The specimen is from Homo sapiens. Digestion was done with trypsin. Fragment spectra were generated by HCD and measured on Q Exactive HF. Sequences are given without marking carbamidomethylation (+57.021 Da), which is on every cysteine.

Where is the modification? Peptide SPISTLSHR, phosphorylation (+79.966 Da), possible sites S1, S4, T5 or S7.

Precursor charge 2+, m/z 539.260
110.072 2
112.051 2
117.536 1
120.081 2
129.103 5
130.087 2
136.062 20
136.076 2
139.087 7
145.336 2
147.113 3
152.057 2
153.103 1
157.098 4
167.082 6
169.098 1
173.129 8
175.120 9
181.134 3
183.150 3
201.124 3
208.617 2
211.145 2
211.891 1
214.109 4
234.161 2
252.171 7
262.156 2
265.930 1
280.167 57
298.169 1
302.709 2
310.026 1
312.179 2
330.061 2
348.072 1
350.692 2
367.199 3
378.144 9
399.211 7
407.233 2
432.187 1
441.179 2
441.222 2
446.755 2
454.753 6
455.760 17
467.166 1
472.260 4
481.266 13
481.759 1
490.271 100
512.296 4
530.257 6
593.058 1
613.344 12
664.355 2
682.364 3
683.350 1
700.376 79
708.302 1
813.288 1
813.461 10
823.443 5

The modification is located at S1, i.e. S[+79.9663]PISTLSHR. When tested against y_8++ at 455.760, y_6 at 700.376 and y_7 at 813.461, the placement at S1 holds and the placement at S4 does not. Judged by y_8++ at 455.760, y_5 at 613.344 and y_6 at 700.376, the fit is to S1 and not to T5. The site that agrees with y_8++ at 455.760, y_5 at 613.344 and y_6 at 700.376 is S1 and not S7.

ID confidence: 0.99
Fragment matches:
- y_1, 175.120
- y_2, 312.179
- y_3, 399.211
- y_4, 512.296
- y_5, 613.344
- y_6, 700.376
- y_6++, 350.692
- y_7, 813.461
- y_7++, 407.233
- y_8++, 455.760
- b_3, 378.144
- y_5-H2O++, 298.169
- y_6-H2O, 682.364
- y_6-NH3, 683.350
- y_8-H2O++, 446.755
- b_2-H3PO4, 167.082
- b_3-H3PO4, 280.167
- b_4-H3PO4, 367.199
- precursor-H3PO4++, 490.271
- precursor-H2O++, 530.257
- internal-IS-CO, 173.129
- internal-PI-CO, 183.150
- internal-IS, 201.124
- internal-PI, 211.145
- Imm-H, 110.072